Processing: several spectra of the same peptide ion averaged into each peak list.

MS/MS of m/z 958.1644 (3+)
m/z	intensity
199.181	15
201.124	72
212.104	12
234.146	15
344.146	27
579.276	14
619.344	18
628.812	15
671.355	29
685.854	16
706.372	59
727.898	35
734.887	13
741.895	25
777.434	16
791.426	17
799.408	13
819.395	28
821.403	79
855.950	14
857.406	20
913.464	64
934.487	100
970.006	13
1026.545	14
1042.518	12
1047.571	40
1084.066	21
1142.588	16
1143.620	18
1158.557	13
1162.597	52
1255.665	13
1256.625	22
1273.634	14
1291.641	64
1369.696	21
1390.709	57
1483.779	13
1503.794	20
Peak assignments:
a2 201.124
y2 234.146
b3 344.146
b10(2+) 579.276
y6 619.344
b11(2+) 628.812
y7 706.372
b13(2+) 741.895
b14(2+) 791.426
y8 821.403
b15(2+) 855.950
b7 857.406
b16(2+) 913.464
y9 934.487
b17(2+) 970.006
b18(2+) 1026.545
b9 1042.518
y10 1047.571
b19(2+) 1084.066
y11 1162.597
b11 1256.625
y12-18 1273.634
y12 1291.641
b12 1369.696
y13 1390.709
y14 1503.794
Possible peptides:
1. DLDEDIRGKDVLIVEDIIDSGNTLSK (confident, 99%)
Modified residues: none
Chemical formula: C122H206N32O47
Theoretical neutral mass: 2871.4713 Da
Share of listed intensity explained: 78%
Bond coverage: 15 of 25
Taxon: Escherichia coli

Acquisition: The biological source of the sample is Escherichia coli. Precursor fragmentation: HCD.